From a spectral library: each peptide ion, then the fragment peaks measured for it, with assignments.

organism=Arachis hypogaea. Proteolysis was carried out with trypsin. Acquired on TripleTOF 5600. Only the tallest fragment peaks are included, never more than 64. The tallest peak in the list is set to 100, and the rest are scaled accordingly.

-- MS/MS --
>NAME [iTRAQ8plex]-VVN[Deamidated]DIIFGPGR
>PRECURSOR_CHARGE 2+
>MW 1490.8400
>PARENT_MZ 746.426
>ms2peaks
1) 136.077 [18]
2) 138.038 [14]
3) 143.102 [12]
4) 145.102 [11]
5) 145.111 [9]
6) 159.089 [8]
7) 163.106 [13]
8) 175.120 [12] <y1>
9) 201.181 [12]
10) 203.118 [9]
11) 203.185 [8]
12) 219.195 [18]
13) 255.086 [11]
14) 257.098 [10]
15) 259.097 [22]
16) 275.181 [9]
17) 288.205 [11]
18) 305.208 [13]
19) 312.159 [7]
20) 369.183 [10] <y4-NH3>
21) 376.234 [7]
22) 386.210 [15] <y4>
23) 404.274 [15]
24) 404.287 [14] <b1>
25) 416.195 [7]
26) 418.292 [13]
27) 419.249 [10]
28) 440.285 [9]
29) 451.309 [20]
30) 451.323 [16]
31) 490.243 [8]
32) 503.346 [8] <b2>
33) 522.354 [11]
34) 532.346 [9]
35) 548.376 [12]
36) 549.371 [6]
37) 604.359 [10]
38) 618.377 [11] <b3>
39) 646.364 [8] <y6>
40) 658.312 [6]
41) 661.399 [9]
42) 669.422 [8]
43) 678.437 [10]
44) 697.298 [12]
45) 733.379 [9]
46) 733.416 [10] <b4>
47) 759.443 [16] <y7>
48) 759.483 [7]
49) 795.350 [7]
50) 804.452 [9]
51) 874.470 [18] <y8>
52) 874.540 [6]
53) 892.477 [6]
54) 908.435 [9]
55) 940.518 [10]
56) 989.517 [13] <y9>
57) 1088.555 [12]
58) 1088.583 [9] <y10>
59) 1089.591 [15]
60) 1187.610 [8]
61) 1187.651 [13]
62) 1187.695 [9]
63) 1491.843 [100] <precursor>
64) 1491.893 [31]
Estimated confidence: confident, 99%